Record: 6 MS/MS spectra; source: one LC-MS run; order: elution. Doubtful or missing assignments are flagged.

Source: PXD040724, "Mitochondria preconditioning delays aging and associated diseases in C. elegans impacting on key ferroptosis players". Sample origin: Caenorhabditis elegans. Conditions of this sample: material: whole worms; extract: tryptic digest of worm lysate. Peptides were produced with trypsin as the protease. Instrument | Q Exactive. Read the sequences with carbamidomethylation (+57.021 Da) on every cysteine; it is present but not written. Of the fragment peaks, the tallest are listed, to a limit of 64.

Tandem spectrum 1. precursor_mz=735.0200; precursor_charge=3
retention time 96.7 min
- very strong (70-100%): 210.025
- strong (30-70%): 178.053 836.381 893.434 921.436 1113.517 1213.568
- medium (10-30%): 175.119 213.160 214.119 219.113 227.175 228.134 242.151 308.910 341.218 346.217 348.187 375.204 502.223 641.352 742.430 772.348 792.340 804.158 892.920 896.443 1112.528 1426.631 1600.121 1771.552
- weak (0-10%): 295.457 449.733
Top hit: GVGFGLGAGCLTTDSGEKFGGSK at M+1
Certainty: strong
PTMs: only the fixed ones | Formula: C94H148N26O33S | Intensity explained: 41% | Species: Caenorhabditis elegans | Observed mass: 2202.038 Da (M+1 peak) | Order taken from the database: G1-G3, G7-A8, G9-L11, T13-D14, S15-F19, G20-K23
Matched peaks: 348.187 y4, 896.443 y9, 1112.528 y11, 1213.568 y12, 772.348 y15^2+, 836.381 y17^2+, 892.920 y18^2+, 921.436 y19^2+, 214.119 b3, 228.134 internal GLG, 242.151 internal LGA, 375.204 internal GFGL

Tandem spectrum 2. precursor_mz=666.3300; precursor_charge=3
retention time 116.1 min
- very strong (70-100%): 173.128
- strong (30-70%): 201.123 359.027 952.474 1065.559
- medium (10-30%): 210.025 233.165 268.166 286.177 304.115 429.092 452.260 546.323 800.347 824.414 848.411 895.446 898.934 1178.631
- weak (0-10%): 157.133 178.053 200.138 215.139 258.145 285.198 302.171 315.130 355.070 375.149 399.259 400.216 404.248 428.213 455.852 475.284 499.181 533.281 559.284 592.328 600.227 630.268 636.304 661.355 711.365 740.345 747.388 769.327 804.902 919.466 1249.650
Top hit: SLTSDAGDAILGAYDAAKEK at M+1
Certainty: very strong
PTMs: none | Formula: C85H138N22O33 | Intensity explained: 59% | Species: Caenorhabditis elegans | Observed mass: 1995.968 Da (M+1 peak) | Order taken from the database: S1-L2, S4-A6, G7-A9, K18-K20
Matched peaks: 404.248 y3, 475.284 y4, 546.323 y5, 661.355 y6, 824.414 y7, 895.446 y8, 952.474 y9, 1065.559 y10, 533.281 y10^2+, 1178.631 y11, 711.365 y14^2+, 201.123 b2, 302.171 b3, 258.145 y2-H2O, 800.347 b9-H2O, 173.128 a2, 200.138 internal AK, 215.139 internal LT, 304.115 internal TSD, 315.130 internal AGDA, 375.149 internal TSDA, 400.216 internal AAKE

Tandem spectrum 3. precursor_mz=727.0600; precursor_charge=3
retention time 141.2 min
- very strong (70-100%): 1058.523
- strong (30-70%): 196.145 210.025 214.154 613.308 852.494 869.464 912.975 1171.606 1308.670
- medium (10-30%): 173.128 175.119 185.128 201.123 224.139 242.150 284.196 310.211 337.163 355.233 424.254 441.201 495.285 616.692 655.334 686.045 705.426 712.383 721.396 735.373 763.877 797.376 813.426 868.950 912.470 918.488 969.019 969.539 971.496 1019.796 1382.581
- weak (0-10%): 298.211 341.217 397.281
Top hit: QLISPLAFHLSSATVFYQR at M+1
Certainty: very strong
PTMs: none | Formula: C102H156N26O27 | Intensity explained: 63% | Species: Caenorhabditis elegans | Observed mass: 2178.158 Da (M+1 peak) | Order taken from the database: Q1-L2, P5-F8, S12-A13, F16-Q18
Matched peaks: 175.119 y1, 613.308 y4, 712.383 y5, 813.426 y6, 971.496 y8, 1058.523 y9, 1171.606 y10, 1308.670 y11, 868.950 y15^2+, 912.470 y16^2+, 969.019 y17^2+, 242.150 b2, 355.233 b3, 224.139 b2-H2O, 424.254 b4-H2O, 705.426 b7-H2O, 852.494 b8-H2O, 495.285 b9-H2O^2+, 214.154 a2, 173.128 internal IS-CO, 185.128 internal LA, 201.123 internal IS, 912.975 y16^2+ M+1

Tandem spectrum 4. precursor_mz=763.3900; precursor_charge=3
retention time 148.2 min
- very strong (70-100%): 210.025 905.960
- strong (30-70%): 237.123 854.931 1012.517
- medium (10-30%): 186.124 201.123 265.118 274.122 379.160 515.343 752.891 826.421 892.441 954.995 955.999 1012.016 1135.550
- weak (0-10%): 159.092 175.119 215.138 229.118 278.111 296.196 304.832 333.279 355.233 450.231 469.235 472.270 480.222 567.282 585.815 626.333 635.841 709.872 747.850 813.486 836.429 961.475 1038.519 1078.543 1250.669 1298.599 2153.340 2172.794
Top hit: TYNVTGFSFTPEEIADAIRR at M+1
Certainty: strong
PTMs: none | Formula: C102H155N27O33 | Intensity explained: 41% | Species: Caenorhabditis elegans | Observed mass: 2287.148 Da (M+1 peak) | Order taken from the database: T1-Y2, V4-T5, S8-F9, T10-E12, E13-D16, A17-R19
Matched peaks: 175.119 y1, 515.343 y4, 472.270 y8^2+, 635.841 y11^2+, 752.891 y13^2+, 826.421 y14^2+, 854.931 y15^2+, 954.995 y17^2+, 1012.016 y18^2+, 265.118 b2, 379.160 b3, 237.123 a2, 1012.517 y18^2+ M+1

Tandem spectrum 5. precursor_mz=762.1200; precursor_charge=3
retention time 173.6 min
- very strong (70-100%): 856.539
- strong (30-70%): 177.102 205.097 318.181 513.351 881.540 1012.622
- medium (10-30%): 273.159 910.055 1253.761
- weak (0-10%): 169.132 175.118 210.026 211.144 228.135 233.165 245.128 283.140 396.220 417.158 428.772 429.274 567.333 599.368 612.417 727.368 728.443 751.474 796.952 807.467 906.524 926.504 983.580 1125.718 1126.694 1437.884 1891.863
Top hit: GFLFGPQVAIQLGVPFVPIRK at M+1
Certainty: very strong
PTMs: none | Formula: C112H175N27O24 | Intensity explained: 80% | Species: Caenorhabditis elegans | Observed mass: 2283.338 Da (M+1 peak) | Order taken from the database: G1-F2, P6-V8, A9-I10, G13-V14, P15-F16, P18-K21
Matched peaks: 513.351 y4, 612.417 y5, 856.539 y7, 428.772 y7^2+, 1012.622 y9, 1125.718 y10, 1253.761 y11, 1437.884 y13, 881.540 y16^2+, 910.055 y17^2+, 983.580 y18^2+, 205.097 b2, 318.181 b3, 177.102 a2, 211.144 internal PI, 228.135 internal QV, 245.128 internal PF, 283.140 internal GPQ, 396.220 internal PQVA, 429.274 y7^2+ M+1

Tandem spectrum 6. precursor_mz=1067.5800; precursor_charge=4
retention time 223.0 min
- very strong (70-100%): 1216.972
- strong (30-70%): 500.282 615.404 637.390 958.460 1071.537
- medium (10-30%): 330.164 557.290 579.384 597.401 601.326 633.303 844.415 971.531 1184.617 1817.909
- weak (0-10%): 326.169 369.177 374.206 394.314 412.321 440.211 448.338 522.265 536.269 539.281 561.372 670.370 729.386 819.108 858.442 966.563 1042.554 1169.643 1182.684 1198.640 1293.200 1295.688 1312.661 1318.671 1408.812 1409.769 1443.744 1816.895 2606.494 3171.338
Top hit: SELAGVIMGLAPLIGKEQTVSELLPIYMQLLNDQTPEVR at M+1
Certainty: moderate
Observed mass: 4266.291 Da (M+1 peak)
Matched peaks: 500.282 y4, 601.326 y5, 729.386 y6, 844.415 y7, 958.460 y8, 1071.537 y9, 536.269 y9^2+, 1184.617 y10, 1312.661 y11, 1443.744 y12, 1816.895 y15, 330.164 b3, 557.290 b6, 670.370 b7, 858.442 b9, 971.531 b10, 1042.554 b11, 440.211 b5-H2O, 539.281 b6-H2O, 326.169 internal PEV, 374.206 internal PIY, 633.303 internal PIYMQ, 1817.909 y15 M+1